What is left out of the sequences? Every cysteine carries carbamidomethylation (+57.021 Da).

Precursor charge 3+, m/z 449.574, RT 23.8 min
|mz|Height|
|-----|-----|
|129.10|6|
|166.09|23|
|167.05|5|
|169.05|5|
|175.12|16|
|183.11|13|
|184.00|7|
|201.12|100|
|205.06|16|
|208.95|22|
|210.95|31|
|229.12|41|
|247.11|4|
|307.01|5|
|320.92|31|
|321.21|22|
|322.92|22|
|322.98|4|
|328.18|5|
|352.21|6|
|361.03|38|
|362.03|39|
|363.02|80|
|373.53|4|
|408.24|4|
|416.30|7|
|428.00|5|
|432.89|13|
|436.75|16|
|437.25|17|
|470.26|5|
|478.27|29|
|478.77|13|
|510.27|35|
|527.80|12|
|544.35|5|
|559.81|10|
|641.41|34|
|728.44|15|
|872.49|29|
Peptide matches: {"DLVM[Oxidation]GSSPQLKR": 0.99}
Mods: oxidation on M4
Calculated mass: 1345.7024 Da
Explained intensity: 53%
Protein match: Ankyrin repeat domain-containing protein SOWAHC (SOWAHC, Q53LP3)
Observed mass: 1345.700 Da
Order not fixed by the main ion series: D1-L2, L10-K11
Peak identities:
- 175.12: y1
- 201.12: a2
- 205.06: internal M[Oxidation]G
- 229.12: b2
- 247.11: internal VM[Oxidation]
- 321.21: y5^2+
- 328.18: b3
- 373.53: y10^3+
- 408.24: y7^2+
- 416.30: y3
- 436.75: y8^2+
- 437.25: y8^2+ iso1
- 478.27: y9-CH4SO^2+
- 510.27: y9^2+
- 527.80: y10-CH4SO^2+
- 544.35: y4
- 559.81: y10^2+
- 641.41: y5
- 728.44: y6
- 872.49: y8

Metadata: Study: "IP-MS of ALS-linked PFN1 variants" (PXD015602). The material is from Homo sapiens. Digestion enzyme: trypsin. The fragmentation method was HCD, and the measurements were made on Q Exactive.